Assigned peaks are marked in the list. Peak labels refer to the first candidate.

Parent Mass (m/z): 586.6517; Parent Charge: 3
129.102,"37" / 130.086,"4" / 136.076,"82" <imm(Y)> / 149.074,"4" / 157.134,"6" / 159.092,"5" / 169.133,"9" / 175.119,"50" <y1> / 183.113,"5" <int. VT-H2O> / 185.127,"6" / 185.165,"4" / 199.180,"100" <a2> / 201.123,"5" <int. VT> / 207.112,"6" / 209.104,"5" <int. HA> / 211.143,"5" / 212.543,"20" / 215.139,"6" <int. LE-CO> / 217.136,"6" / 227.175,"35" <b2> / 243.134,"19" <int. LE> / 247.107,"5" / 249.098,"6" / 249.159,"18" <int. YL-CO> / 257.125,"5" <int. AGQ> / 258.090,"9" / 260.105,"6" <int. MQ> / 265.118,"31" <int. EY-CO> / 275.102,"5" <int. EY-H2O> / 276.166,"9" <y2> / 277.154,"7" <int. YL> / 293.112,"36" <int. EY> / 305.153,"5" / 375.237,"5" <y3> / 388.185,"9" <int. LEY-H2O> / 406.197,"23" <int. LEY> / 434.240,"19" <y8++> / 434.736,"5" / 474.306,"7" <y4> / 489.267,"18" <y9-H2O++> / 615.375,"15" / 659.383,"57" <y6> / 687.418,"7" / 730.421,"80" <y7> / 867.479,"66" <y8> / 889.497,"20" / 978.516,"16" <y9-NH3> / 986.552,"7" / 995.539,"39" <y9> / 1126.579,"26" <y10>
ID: LLEYLMQHAGQVVTR (almost certain, 99%)
Modifications: none
Chemical formula: C78H128N22O22S
Calculated mass: 1756.9294 Da
Stretches of unproven order: E3-L5, G10-Q11

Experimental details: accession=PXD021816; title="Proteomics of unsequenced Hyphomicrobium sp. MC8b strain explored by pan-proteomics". Biological source: Hyphomicrobium sp. MC8b. The sample: strain: MC8b; material: cells; medium: mineral minimal medium; time: exponential phase; genome: PRJEB40967. Cleavage enzyme: trypsin. The spectra were recorded on Q Exactive HF.